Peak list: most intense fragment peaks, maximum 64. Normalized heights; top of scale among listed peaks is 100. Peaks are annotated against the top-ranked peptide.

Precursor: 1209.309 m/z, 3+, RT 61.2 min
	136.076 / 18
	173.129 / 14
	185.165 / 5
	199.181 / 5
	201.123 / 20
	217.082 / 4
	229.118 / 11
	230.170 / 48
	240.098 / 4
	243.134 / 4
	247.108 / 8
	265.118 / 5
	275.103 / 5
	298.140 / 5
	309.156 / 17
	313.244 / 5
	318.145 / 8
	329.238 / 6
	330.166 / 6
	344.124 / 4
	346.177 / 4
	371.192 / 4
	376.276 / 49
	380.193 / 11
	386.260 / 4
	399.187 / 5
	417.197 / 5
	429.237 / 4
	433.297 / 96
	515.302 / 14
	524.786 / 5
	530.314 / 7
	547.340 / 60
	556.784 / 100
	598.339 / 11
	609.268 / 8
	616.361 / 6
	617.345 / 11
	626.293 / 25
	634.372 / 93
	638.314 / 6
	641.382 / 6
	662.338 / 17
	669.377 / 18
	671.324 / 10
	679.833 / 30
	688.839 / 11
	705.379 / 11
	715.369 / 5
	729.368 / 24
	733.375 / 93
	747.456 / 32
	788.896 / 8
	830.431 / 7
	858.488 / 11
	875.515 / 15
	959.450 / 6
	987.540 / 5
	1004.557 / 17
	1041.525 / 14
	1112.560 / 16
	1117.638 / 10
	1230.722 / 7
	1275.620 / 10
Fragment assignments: 376.276 y1, 433.297 y2, 547.340 y3, 634.372 y4, 747.456 y5, 875.515 y6, 1004.557 y7, 1117.638 y8, 1230.722 y9, 329.238 b1, 386.260 b2, 515.302 b3, 662.338 b4, 733.375 b5, 830.431 b6, 1041.525 b8, 1112.560 b9, 1275.620 b10, 530.314 y3-NH3, 616.361 y4-H2O, 617.345 y4-NH3, 858.488 y6-NH3, 598.339 b4-CH4SO, 669.377 b5-CH4SO, 715.369 b5-H2O, 705.379 a5, 173.129 int(TV-CO), 201.123 int(TV), 217.082 int(TD), 229.118 int(DL), 243.134 int(IE), 247.108 int(YT-H2O), 265.118 int(YT), 309.156 int(PPN), 330.166 int(TDL), 371.192 int(IEQ), 380.193 int(APPN), 417.197 int(TVTD), 429.237 int(VTDL), 136.076 immonium Y, 230.170 whole tag
Proposed peptide: [TMT6plex]-VGEM[Oxidation]APPNAYTVTDLVEYSIIIEQLSNGK[TMT6plex] (confidence 0.99)
Mods: a TMT 6/10/11-plex tag on the N-terminus, oxidation on M4 and a TMT 6/10/11-plex tag on K29
Monoisotopic mass: 3624.9003 Da
Matched intensity: 74%
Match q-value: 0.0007
Source protein: Dolichyl-diphosphooligosaccharide--protein glycosyltransferase 48 kDa subunit (Ddost, O54734)
Position in protein: 301-329
Protein's organism: Mus musculus

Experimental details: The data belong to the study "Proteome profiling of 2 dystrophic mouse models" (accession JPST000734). Species sampled: Mus musculus. Experimental condition: strain: C57BL/6 background; material: tibialis anterior muscle; health: mixed: healthy and Duchenne muscular dystrophy models; time: 80 weeks of age; multiplexed genotypes: wild type, mdx, mdx52 (3 mice each); fraction: IEF fraction 19. Proteolysis was carried out with trypsin. Acquired on Q Exactive with HCD.